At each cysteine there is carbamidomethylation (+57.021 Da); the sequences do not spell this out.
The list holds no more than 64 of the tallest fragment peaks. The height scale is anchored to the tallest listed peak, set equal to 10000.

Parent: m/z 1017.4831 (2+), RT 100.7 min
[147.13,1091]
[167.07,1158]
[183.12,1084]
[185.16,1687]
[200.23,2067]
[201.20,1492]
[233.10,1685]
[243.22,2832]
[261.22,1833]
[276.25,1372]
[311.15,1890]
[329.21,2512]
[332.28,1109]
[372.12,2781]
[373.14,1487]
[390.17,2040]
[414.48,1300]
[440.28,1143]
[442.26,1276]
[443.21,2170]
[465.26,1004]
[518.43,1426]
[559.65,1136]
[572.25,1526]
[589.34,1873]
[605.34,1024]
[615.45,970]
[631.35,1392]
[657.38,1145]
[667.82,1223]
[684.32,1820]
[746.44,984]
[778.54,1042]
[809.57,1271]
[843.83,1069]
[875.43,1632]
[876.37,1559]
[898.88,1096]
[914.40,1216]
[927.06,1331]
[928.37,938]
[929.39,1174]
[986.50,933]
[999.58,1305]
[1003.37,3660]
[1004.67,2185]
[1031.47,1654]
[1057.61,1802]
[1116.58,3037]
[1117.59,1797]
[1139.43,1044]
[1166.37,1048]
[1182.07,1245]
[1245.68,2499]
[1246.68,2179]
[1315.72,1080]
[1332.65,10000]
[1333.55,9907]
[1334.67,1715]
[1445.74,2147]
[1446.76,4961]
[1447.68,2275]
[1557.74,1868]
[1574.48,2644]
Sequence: EMEAQISELQEDLELEK (confident)
Precursor error: +0.3 ppm
Protein: Myosin-9a isoform X1 (myh9a, A0A8M2BD16)
Protein positions: 1112-1128
Taxon: Danio rerio
Order taken from the database: E1-M2, A4-Q5, E14-L15
Ion assignments:
147.13: y1+
276.25: y2+
518.43: y4+
631.35: y5+
746.44: y6+
875.43: y7+
1003.37: y8+
1116.58: y9+
1245.68: y10+
1332.65: y11+
1445.74: y12+
261.22: b2+
390.17: b3+
589.34: b5+
1031.47: b9+
986.50: y8-NH3+
372.12: b3-H2O+
443.21: b4-H2O+
572.25: b5-NH3+
684.32: b6-H2O+
233.10: a2+
1117.59: y9+ isotope
1246.68: y10+ isotope
1333.55: y11+ isotope

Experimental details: Organism of origin: Danio rerio. The study characterises extracellular vesicles (exosomes) in zebrafish using CD63-pHluorin as a marker. EVs from cultured zebrafish fibroblasts were profiled first. Then EVs from dissociated 3 dpf embryos expressing CD63-pHluorin in the yolk syncytial layer were enriched by GFP-trap and compared with a background pull-down from non-expressing control embryos. Experimental condition: material: extracellular vesicles. Cleavage enzyme: trypsin. These are HCD spectra acquired on LTQ Orbitrap. MS2 resolution: low (0.5 m/z tolerance).